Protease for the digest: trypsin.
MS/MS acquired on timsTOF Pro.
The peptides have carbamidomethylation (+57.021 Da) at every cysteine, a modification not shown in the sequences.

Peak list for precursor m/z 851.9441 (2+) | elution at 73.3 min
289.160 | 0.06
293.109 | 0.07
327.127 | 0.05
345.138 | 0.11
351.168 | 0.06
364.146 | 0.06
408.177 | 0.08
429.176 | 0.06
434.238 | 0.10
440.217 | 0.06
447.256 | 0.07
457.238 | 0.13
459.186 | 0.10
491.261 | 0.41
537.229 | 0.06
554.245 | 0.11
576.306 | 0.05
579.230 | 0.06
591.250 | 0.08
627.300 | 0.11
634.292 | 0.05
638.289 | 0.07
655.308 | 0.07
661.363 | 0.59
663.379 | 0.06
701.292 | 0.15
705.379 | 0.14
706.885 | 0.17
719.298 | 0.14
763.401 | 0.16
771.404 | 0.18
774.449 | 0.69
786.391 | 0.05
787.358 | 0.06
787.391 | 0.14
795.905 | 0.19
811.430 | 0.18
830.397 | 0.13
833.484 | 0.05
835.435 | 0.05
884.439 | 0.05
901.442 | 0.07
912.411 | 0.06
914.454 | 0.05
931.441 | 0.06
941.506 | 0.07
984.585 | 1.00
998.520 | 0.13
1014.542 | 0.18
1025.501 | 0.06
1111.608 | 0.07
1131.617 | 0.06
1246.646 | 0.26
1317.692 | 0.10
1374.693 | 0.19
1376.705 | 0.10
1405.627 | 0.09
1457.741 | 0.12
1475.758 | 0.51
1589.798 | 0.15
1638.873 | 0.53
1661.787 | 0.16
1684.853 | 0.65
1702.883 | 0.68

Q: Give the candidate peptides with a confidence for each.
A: LNTGADM[Oxidation]PILGLGTWK
Conf.: 99%
Other possibilities: -

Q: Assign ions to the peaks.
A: internal TGAD (345.138) | y_3 (434.238) | b_5-NH3 (440.217) | b_5 (457.238) | y_4 (491.261) | y_6 (661.363) | b_7-H2O (701.292) | b_7 (719.298) | y_7 (774.449) | y_15-H2O++ (786.391) | b_9-NH3 (912.411) | y_9 (984.585) | b_10-NH3 (1025.501) | y_10 (1131.617) | y_11 (1246.646) | y_12 (1317.692) | y_13 (1374.693) | y_14-H2O (1457.741) | y_14 (1475.758) | y_15 (1589.798) | parent (1702.883)

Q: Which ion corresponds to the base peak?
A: m/z 984.585 is identified as y_9, representing the last 9 residues (PILGLGTWK), charge 1+.